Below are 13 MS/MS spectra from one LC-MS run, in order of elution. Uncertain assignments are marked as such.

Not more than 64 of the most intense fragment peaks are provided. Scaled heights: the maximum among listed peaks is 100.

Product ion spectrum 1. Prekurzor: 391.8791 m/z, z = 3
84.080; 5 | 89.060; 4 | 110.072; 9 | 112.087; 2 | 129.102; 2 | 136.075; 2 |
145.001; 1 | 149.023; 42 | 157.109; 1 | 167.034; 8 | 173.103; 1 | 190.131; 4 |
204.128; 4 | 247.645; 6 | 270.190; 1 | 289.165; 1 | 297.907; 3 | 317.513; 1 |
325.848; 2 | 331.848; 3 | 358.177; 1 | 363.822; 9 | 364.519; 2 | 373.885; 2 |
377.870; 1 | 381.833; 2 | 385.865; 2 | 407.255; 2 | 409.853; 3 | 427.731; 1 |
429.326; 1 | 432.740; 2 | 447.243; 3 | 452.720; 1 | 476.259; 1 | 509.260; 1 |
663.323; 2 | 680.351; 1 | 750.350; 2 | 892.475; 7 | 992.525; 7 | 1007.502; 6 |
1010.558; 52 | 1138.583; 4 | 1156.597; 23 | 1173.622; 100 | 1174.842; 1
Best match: RIHSGERRY (90%)
Peak identities:
110.07  imm H
112.09  imm R-NH3
136.08  imm Y
204.13  b3++
247.65  b4++
270.19  b2+
407.26  b3+
452.72  y7++
509.26  y8++
663.32  b6-NH3+
680.35  b6+
750.35  y6-NH3+
992.53  b8+
1173.62  p+

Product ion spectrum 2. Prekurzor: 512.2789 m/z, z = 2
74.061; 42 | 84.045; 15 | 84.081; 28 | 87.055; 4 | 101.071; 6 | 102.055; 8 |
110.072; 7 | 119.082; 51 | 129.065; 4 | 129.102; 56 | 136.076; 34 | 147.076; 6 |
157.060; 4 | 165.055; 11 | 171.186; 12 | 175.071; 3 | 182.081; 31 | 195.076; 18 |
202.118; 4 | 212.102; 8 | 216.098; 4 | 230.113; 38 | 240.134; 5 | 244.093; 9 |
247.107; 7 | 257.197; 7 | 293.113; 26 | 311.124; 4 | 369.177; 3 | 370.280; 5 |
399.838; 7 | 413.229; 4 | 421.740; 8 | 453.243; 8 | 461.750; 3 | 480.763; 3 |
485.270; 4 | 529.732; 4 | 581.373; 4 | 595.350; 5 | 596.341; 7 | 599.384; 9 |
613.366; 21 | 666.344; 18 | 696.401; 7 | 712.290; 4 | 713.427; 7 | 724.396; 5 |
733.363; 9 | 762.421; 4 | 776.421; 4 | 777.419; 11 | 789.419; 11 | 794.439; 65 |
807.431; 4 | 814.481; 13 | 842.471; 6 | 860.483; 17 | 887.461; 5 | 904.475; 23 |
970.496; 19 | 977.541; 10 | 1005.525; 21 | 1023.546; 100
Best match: TQKKLNEY (99%)
Peak identities:
74.06  a1+
84.05  imm E-H2O
84.08  imm K-NH3
87.06  imm N
101.07  imm Q
102.06  imm E
136.08  imm Y
182.08  y1+
202.12  a2+
212.10  b2-H2O+
216.10  int(NE-CO)
230.11  b2+
244.09  int(NE)
257.20  int(KK)
293.11  y2-H2O+
311.12  y2+
370.28  int(KKL)
413.23  b7-NH3++
421.74  b7++
453.24  y7-NH3++
461.75  y7++
485.27  int(KLNE)
581.37  b5-H2O+
599.38  b5+
666.34  y5+
696.40  b6-NH3+
713.43  b6+
776.42  y6-H2O+
777.42  y6-NH3+
794.44  y6+
814.48  a7+
842.47  b7+
904.48  y7-H2O+
1023.55  p+

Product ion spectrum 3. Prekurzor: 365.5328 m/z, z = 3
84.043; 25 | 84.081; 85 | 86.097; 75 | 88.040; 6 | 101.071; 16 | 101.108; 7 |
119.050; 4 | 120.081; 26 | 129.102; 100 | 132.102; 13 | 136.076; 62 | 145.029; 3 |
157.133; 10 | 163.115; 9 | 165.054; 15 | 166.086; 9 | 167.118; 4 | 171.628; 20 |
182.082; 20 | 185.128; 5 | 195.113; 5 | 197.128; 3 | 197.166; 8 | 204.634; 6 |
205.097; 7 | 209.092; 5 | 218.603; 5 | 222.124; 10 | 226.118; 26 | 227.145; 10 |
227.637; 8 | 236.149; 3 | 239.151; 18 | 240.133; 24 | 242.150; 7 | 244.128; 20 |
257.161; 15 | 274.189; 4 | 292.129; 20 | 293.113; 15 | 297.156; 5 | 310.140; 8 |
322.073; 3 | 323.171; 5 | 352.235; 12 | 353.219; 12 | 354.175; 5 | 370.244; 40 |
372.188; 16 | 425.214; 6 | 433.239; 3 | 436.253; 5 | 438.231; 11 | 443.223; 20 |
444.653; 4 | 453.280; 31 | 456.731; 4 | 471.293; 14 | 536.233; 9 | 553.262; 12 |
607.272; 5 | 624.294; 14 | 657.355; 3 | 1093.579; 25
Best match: KQITADKQY (99%)
Peak identities:
84.04  imm Q-NH3
84.08  imm K-NH3
86.10  imm L/I
88.04  imm D
101.07  imm Q
101.11  a1+
120.08  b2-H2O++
136.08  imm Y
182.08  y1+
227.15  b4-H2O++
227.64  b4-NH3++
236.15  b4++
239.15  b2-H2O+
240.13  b2-NH3+
242.15  int(QI)
244.13  int(DK)
257.16  b2+
292.13  y2-H2O+
293.11  y2-NH3+
310.14  y2+
352.24  b3-H2O+
353.22  b3-NH3+
354.18  y6-H2O++
370.24  b3+
372.19  int(DKQ)
438.23  y3+
443.22  int(ADKQ)
453.28  b4-H2O+
471.29  b4+
536.23  y4-NH3+
553.26  y4+
607.27  y5-NH3+
624.29  y5+
657.36  b6+

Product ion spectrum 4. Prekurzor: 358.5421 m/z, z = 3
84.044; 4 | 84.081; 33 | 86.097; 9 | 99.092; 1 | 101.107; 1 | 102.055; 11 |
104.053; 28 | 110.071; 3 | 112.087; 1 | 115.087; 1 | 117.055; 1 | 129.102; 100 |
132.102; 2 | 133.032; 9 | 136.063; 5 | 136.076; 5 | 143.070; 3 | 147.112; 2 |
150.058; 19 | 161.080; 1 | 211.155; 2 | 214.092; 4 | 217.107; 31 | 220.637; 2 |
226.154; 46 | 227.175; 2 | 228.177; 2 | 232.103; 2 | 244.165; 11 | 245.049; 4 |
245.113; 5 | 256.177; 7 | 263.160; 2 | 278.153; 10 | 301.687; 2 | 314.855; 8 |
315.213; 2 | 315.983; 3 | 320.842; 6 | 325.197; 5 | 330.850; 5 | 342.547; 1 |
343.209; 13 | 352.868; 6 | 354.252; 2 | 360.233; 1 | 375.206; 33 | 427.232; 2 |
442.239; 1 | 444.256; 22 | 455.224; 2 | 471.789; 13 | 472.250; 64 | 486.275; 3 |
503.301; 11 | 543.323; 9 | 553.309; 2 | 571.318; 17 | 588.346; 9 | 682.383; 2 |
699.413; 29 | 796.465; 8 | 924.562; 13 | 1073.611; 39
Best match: RVSEVKPKM (99%)
Peak identities:
84.04  imm E-H2O
84.08  imm K-NH3
101.11  imm K
102.06  imm E
104.05  imm M
112.09  imm R-NH3
150.06  y1+
256.18  b2+
278.15  y2+
301.69  y5++
315.21  a3+
325.20  b3-H2O+
343.21  b3+
352.87  p-NH3+++
354.25  int(KPK)
375.21  y3+
444.26  a4+
455.22  b4-NH3+
472.25  b4+
486.28  y4-NH3+
503.30  y4+
543.32  a5+
553.31  b5-H2O+
571.32  b5+
682.38  b6-NH3+
699.41  b6+
796.47  b7+
924.56  b8+
1073.61  p+

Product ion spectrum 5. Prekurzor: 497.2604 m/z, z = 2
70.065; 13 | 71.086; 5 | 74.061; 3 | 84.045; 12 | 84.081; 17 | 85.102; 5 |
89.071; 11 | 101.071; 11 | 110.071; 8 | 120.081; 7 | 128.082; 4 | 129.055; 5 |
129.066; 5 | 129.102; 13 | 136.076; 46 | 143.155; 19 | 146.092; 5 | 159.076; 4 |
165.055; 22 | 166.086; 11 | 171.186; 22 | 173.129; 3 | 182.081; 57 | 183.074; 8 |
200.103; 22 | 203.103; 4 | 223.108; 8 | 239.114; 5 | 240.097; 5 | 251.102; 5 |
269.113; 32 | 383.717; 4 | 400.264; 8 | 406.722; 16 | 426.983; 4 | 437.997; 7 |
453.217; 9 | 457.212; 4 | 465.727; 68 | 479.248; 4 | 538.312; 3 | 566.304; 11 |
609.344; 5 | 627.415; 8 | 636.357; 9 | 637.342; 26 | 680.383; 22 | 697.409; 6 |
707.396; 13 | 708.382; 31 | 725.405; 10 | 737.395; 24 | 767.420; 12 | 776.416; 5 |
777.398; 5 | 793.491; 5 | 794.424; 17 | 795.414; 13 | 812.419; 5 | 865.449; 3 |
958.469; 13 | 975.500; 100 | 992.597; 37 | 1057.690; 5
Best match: QQGRIAASY (99%)
Peak identities:
84.05  imm Q-NH3
101.07  a1+
136.08  imm Y
182.08  y1+
239.11  b2-H2O+
240.10  b2-NH3+
251.10  y2-H2O+
269.11  y2+
406.72  b8++
453.22  b4-NH3+
566.30  b5-NH3+
636.36  b6-H2O+
637.34  b6-NH3+
697.41  a7+
707.40  b7-H2O+
708.38  b7-NH3+
725.41  b7+
737.40  y7+
794.42  b8-H2O+
795.41  b8-NH3+
865.45  y8+

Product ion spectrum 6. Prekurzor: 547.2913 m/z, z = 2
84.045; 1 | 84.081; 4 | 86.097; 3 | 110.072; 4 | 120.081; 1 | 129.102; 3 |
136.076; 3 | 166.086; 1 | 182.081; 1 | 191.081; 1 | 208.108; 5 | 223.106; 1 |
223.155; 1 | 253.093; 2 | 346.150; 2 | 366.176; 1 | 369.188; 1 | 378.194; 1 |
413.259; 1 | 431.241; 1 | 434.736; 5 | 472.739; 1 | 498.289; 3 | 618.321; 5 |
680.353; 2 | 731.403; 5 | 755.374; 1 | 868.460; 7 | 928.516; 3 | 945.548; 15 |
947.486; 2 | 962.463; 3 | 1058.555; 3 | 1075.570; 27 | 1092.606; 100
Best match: QPHLSRQDL (99%)
Peak identities:
84.05  imm Q-NH3
86.10  imm L/I
110.07  imm H
208.11  b2-H2O+
346.15  b3-NH3+
434.74  y7++
472.74  b8-H2O++
618.32  y5+
731.40  y6+
868.46  y7+

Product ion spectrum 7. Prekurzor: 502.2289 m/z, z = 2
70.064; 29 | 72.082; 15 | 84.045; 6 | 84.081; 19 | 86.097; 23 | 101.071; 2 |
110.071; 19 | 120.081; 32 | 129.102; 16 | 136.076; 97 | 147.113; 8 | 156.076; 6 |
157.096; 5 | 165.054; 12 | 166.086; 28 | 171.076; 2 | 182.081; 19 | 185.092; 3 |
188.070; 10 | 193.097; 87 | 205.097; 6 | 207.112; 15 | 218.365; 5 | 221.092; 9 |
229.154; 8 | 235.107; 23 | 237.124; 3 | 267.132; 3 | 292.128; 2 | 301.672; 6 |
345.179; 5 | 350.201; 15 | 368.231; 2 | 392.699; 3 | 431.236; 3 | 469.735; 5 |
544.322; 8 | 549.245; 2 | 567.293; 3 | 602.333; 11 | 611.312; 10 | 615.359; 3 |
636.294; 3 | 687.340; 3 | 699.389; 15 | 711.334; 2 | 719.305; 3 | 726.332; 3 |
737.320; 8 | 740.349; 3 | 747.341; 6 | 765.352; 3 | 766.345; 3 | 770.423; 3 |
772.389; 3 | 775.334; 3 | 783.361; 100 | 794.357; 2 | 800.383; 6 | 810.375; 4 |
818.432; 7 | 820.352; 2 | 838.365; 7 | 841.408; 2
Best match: GYGDRTSTF (99%)
Peak identities:
120.08  imm F
136.08  imm Y
166.09  y1+
193.10  a2+
221.09  b2+
267.13  y2+
549.25  b5+
611.31  y5+
719.31  b7-H2O+
726.33  y6+
737.32  b7+
765.35  y7-H2O+
766.35  y7-NH3+
783.36  y7+
810.38  a8+
820.35  b8-H2O+
838.37  b8+

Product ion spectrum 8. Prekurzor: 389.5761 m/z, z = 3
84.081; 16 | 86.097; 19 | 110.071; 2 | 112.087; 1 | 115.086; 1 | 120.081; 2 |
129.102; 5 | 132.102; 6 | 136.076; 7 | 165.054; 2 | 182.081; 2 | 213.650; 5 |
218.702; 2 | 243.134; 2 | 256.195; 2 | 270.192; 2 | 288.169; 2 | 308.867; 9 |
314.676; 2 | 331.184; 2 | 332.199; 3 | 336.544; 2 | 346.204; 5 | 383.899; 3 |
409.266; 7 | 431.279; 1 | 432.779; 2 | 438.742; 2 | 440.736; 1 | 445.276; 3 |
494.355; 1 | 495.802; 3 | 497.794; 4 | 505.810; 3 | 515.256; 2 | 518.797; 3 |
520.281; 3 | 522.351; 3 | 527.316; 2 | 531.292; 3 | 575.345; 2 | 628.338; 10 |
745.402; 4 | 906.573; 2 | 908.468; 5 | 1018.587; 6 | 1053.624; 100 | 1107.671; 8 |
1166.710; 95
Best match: none found

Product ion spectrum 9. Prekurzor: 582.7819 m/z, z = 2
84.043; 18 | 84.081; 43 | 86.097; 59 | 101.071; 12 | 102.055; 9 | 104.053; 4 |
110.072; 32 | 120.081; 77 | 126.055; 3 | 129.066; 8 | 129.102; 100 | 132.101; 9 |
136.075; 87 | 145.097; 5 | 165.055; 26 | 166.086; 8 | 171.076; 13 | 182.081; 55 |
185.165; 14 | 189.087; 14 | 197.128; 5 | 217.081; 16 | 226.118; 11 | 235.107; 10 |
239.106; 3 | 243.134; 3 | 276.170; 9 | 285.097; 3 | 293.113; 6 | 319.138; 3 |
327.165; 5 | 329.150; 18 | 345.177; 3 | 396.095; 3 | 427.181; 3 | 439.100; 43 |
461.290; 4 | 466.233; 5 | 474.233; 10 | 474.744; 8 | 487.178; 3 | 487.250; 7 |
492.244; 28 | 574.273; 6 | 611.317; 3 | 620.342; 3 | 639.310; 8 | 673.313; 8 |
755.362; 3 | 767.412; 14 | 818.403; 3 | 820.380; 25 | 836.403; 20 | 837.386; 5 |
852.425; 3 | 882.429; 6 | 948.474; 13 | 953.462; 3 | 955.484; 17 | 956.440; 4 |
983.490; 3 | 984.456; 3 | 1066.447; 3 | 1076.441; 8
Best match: TDKFKTDFY (99%)
Peak identities:
84.08  imm K-NH3
120.08  imm F
136.08  imm Y
182.08  y1+
189.09  a2+
217.08  b2+
276.17  int(KF)
327.17  b3-H2O+
329.15  y2+
345.18  b3+
466.23  y7-NH3++
474.23  b4-H2O+
474.74  y7++
492.24  b4+
574.27  p-NH3++
620.34  b5+
673.31  y5+
818.40  b7-H2O+
820.38  y6+
836.40  b7+
948.47  y7+
955.48  a8+
983.49  b8+

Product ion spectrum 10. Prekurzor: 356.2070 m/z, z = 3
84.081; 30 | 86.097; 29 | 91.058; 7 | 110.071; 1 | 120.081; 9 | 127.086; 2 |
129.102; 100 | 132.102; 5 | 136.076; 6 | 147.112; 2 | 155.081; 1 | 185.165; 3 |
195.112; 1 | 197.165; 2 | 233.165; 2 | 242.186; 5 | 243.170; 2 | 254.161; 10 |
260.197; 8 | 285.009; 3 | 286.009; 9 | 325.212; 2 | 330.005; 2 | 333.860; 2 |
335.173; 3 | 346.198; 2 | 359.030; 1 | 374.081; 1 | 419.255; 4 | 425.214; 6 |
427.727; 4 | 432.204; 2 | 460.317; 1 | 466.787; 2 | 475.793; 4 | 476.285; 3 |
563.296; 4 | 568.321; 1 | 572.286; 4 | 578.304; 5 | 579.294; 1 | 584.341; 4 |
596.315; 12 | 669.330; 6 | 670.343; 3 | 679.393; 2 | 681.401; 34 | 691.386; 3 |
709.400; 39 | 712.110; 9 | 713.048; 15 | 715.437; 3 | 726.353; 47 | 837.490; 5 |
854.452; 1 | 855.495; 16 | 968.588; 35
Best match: VLKGPFSRY (99%)
Peak identities:
84.08  imm K-NH3
86.10  imm L/I
120.08  imm F
136.08  imm Y
185.17  a2+
335.17  y5++
425.21  y3+
427.73  y7++
572.29  y4+
669.33  y5+
726.35  y6+
854.45  y7+

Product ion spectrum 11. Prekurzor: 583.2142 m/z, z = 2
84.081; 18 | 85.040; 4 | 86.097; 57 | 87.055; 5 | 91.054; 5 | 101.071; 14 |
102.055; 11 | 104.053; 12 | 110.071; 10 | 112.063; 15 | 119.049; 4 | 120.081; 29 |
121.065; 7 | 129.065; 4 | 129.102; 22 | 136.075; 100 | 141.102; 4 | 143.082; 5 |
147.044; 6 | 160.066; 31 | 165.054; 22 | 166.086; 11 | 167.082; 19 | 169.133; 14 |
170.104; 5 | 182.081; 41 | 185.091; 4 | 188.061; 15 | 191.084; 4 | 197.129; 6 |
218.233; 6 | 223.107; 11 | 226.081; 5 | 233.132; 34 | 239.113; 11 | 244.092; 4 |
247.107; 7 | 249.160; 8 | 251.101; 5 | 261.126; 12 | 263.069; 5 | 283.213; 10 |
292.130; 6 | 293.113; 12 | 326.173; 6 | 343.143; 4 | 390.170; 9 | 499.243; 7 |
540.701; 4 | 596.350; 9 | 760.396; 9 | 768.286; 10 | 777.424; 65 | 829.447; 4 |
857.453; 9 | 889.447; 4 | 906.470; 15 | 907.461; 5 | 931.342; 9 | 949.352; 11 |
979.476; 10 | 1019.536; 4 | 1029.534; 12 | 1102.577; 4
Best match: SYM(ox)DPMNEY (65%) / SYMDPM(ox)NEY (25%)
Positional isomers that this scan does not fully resolve.
Peak identities (top candidate):
87.06  imm N
102.06  imm E
104.05  imm M
136.08  imm Y
182.08  y1+
223.11  a2+
251.10  b2+
293.11  y2-H2O+
343.14  int(PMN)
768.29  y6+

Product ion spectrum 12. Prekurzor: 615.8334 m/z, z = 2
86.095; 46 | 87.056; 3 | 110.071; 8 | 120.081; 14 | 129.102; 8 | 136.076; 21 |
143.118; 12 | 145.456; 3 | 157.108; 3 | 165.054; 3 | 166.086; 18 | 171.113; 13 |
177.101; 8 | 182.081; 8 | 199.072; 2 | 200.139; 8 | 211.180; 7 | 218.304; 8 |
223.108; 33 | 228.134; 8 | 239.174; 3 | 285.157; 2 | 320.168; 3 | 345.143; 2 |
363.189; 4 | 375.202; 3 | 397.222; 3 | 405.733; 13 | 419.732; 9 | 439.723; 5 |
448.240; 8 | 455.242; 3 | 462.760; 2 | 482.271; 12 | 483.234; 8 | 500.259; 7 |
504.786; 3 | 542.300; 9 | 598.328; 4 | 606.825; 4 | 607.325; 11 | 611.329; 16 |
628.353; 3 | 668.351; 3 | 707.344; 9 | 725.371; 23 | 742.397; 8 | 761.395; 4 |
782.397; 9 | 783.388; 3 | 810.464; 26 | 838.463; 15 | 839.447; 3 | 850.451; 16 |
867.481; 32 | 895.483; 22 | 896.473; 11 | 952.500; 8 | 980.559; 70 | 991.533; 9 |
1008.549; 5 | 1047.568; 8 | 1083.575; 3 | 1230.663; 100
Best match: RYYKNIGLGF (99%)
Peak identities:
86.10  imm L/I
87.06  imm N
120.08  imm F
136.08  imm Y
166.09  y1+
223.11  y2+
228.13  int(GLG)
285.16  int(NIG)
320.17  b2+
363.19  b5++
375.20  y4-H2O+
419.73  b6++
439.72  b7-NH3++
448.24  b7++
455.24  a3+
483.23  b3+
504.79  b8++
606.83  p-H2O++
607.33  p-NH3++
611.33  b4+
725.37  b5+
810.46  a6+
838.46  b6+
867.48  a7+
895.48  b7+
991.53  b8-NH3+
1008.55  b8+
1047.57  b9-H2O+
1230.66  p+

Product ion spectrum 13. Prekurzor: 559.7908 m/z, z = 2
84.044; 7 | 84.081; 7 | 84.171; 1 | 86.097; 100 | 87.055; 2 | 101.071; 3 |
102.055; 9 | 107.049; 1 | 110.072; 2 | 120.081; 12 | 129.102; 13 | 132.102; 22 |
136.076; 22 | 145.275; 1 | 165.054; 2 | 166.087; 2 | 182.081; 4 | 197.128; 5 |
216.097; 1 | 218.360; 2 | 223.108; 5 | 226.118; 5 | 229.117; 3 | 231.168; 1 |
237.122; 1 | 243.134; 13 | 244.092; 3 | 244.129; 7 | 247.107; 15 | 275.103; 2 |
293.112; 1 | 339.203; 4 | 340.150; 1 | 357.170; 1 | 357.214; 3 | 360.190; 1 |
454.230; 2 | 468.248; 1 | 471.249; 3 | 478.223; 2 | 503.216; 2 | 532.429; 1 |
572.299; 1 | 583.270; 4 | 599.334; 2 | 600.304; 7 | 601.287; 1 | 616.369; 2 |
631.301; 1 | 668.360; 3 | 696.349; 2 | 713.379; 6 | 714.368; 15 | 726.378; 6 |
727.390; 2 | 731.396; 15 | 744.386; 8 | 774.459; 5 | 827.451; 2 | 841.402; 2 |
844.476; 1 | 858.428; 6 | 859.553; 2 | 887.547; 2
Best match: (pyro)-QYIDKLNEL (99%)
Peak identities:
84.04  a1+
84.08  imm K-NH3
86.10  imm L/I
87.06  imm N
101.07  imm Q
102.06  imm E
132.10  y1+
136.08  imm Y
216.10  int(NE-CO)
229.12  int(ID)
243.13  y2-H2O+
244.09  int(NE)
244.13  int(DK)
247.11  a2+
275.10  b2+
357.17  y3-H2O+
357.21  int(IDK)
360.19  a3+
471.25  y4-NH3+
503.22  b4+
599.33  y5-NH3+
616.37  y5+
631.30  b5+
713.38  y6-H2O+
714.37  y6-NH3+
726.38  b6-H2O+
731.40  y6+
744.39  b6+
827.45  y7-NH3+
841.40  b7-NH3+
844.48  y7+
858.43  b7+

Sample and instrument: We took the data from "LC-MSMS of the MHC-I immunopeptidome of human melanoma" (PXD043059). The sample was taken from Homo sapiens. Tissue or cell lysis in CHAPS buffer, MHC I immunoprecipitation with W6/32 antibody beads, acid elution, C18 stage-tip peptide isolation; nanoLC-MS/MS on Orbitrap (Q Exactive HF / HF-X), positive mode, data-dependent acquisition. Recorded for this sample: extract: MHC class I immunoprecipitated peptides. No protease was used to prepare these peptides.